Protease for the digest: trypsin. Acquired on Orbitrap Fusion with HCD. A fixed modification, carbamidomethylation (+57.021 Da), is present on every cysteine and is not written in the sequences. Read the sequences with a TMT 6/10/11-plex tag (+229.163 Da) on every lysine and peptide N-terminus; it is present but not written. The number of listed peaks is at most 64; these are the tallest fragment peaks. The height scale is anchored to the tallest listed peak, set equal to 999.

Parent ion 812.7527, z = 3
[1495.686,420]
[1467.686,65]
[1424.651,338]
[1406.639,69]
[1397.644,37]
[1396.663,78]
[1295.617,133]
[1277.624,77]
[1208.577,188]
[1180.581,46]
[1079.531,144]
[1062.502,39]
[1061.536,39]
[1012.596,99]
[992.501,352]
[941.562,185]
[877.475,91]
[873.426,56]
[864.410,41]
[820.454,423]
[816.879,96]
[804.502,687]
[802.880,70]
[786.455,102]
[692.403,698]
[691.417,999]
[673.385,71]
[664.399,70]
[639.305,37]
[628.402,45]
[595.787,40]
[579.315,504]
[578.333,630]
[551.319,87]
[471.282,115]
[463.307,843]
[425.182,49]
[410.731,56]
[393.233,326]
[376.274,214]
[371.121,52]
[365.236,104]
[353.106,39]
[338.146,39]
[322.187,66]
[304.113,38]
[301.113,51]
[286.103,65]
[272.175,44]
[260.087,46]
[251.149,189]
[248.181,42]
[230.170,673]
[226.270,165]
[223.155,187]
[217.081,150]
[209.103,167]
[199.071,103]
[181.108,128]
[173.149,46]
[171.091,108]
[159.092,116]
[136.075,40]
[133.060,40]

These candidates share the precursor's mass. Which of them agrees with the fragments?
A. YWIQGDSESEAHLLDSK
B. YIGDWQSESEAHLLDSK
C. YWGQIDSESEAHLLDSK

Candidate A, YWIQGDSESEAHLLDSK. How many b and y ions does each candidate match? 21 for A, 17 for B and 19 for C.

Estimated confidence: 0.99
Assigned peaks: {"y4+": 691.417, "y2+": 463.307, "b3+": 692.403, "y5+": 804.502, "tag ion": 230.170, "y3+": 578.333, "b2+": 579.315, "b4+": 820.454, "b11+": 1495.686, "b6+": 992.501, "b10+": 1424.651, "b1+": 393.233, "y1+": 376.274, "internal HL": 251.149, "b8+": 1208.577, "y2-H2O++": 223.155, "y6+": 941.562, "internal AH": 209.103, "internal SE": 217.081, "b7+": 1079.531, "b9+": 1295.617, "internal AH-CO": 181.108, "imm(W)": 159.092, "y6++": 471.282, "a1+": 365.236, "internal SE-H2O": 199.071, "y7+": 1012.596, "b12++": 816.879, "b5+": 877.475, "a2+": 551.319, "a10+": 1396.663, "a3+": 664.399, "b10-H2O+": 1406.639, "internal AHL": 322.187, "a11+": 1467.686, "internal SES-H2O": 286.103, "b13++": 873.426, "internal QGD": 301.113, "a8+": 1180.581, "internal GDS": 260.087, "b13-H2O++": 864.410, "imm(Y)": 136.075, "internal EAH": 338.146, "b7-NH3+": 1062.502, "internal SES": 304.113}